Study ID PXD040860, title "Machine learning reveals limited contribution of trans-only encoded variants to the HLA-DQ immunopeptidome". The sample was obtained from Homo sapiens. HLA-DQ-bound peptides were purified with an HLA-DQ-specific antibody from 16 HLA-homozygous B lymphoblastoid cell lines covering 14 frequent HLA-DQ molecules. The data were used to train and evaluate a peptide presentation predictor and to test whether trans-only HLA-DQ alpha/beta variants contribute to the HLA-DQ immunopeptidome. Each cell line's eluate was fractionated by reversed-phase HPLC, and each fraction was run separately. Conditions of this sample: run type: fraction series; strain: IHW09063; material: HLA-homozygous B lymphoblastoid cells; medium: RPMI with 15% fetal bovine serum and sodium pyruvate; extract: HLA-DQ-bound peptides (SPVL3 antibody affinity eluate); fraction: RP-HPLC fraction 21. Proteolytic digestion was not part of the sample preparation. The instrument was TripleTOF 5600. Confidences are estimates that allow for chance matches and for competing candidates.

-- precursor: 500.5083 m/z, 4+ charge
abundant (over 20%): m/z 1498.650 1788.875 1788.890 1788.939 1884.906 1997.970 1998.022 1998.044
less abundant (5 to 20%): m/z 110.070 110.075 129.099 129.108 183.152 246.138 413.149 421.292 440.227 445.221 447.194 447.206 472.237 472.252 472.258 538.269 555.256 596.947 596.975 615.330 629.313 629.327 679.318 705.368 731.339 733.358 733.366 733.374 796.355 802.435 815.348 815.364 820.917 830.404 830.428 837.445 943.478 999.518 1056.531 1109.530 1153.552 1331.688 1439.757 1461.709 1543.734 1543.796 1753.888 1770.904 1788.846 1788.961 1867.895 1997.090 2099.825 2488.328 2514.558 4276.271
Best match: LPPDHLNGVKLEMDGHLN
How sure: 90%
Calculated monoisotopic mass: 1997.9993 Da | Mass error: +2.4 ppm | Share of listed intensity explained: 25% | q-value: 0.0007 | Protein: 45 kDa calcium-binding protein (SDF4, Q9BRK5) | Position in protein: 57-74
Peak labels: 110.070: imm. H, 183.152: a2, 246.138: y2, 440.227: y4, 447.206: int. PPDH, 472.237: y17(4+), 472.252: b9(2+), 555.256: y5, 596.975: y16(3+), 629.313: y17(3+), 815.348: y7, 943.478: b9, 1056.531: y9, 1439.757: y13, 1753.888: b16, 1770.904: y16-H2O, 1788.875: y16, 1867.895: y17-H2O